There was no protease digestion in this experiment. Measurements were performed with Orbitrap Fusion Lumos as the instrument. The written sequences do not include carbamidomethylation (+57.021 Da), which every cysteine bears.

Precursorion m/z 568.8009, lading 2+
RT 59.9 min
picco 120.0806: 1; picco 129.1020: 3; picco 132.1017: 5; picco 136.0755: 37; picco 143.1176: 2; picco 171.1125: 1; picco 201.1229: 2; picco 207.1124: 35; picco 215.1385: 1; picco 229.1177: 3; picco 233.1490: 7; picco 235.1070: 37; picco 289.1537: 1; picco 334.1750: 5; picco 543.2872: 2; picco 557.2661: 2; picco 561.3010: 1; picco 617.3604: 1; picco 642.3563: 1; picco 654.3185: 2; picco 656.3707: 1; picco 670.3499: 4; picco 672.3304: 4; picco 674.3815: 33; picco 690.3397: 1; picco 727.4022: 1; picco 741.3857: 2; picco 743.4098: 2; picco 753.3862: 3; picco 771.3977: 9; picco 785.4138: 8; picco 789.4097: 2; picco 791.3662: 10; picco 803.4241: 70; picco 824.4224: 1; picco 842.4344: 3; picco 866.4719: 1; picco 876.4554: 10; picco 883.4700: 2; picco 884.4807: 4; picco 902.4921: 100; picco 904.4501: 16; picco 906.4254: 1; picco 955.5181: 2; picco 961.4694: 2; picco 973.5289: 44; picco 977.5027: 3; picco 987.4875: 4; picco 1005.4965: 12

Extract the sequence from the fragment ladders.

For precursor m/z 568.8009 and charge 2+: neutral mass 1135.587 Da.

Series: y; read from: C-terminus; start: water plus a proton (19.018):
y1 132.1017: +113.0839 = L/I
y2 233.1490: +101.0473 = T
y 617.3604: +384.2114 = an open gap
y 674.3815: +57.0211 = G
y 803.4241: +129.0426 = E
y 902.4921: +99.0680 = V
y 973.5289: +71.0368 = A
From: last y ion; to: whole peptide (MH+); difference: 163.07 = Y

The b ions, taken from the N-terminus, build up from a proton (1.007):
b2 235.1070: +234.0997 = a gap, perhaps A + Y, or F + S, or H + P
b3 334.1750: +99.0680 = V
b 791.3662: +457.1912 = an open gap
b 904.4501: +113.0839 = L/I
b 1005.4965: +101.0464 = T
Spacing between the final b ion and MH+ minus water: 113.09 = L/I

Joining the ladders at b 791.3662 and y 617.3604: 271.12 = a gap, perhaps D + R

Putting the steps together: YAVEG{271.12}LTL. This is not a full sequence. L is written for L/I.

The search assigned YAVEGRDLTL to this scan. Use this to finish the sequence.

The gap of 271.12 is RD, calculated 271.128.
Whole peptide: calculated 1135.587 Da, measured 1135.587.

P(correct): 99%
Assigned peaks: y1 at 132.10, Imm-Y at 136.08, int AV-CO at 143.12, int AV at 171.11, int VE-CO at 201.12, a2 at 207.11, y2-H2O at 215.14, int VE at 229.12, y2 at 233.15, b2 at 235.11, b3 at 334.18, y5 at 617.36, y6-H2O at 656.37, y6 at 674.38, y7-H2O at 785.41, b7 at 791.37, y7 at 803.42, a8 at 876.46, y8-H2O at 884.48, y8 at 902.49, b8 at 904.45, y9-H2O at 955.52, y9 at 973.53, a9 at 977.50, b9-H2O at 987.49, b9 at 1005.50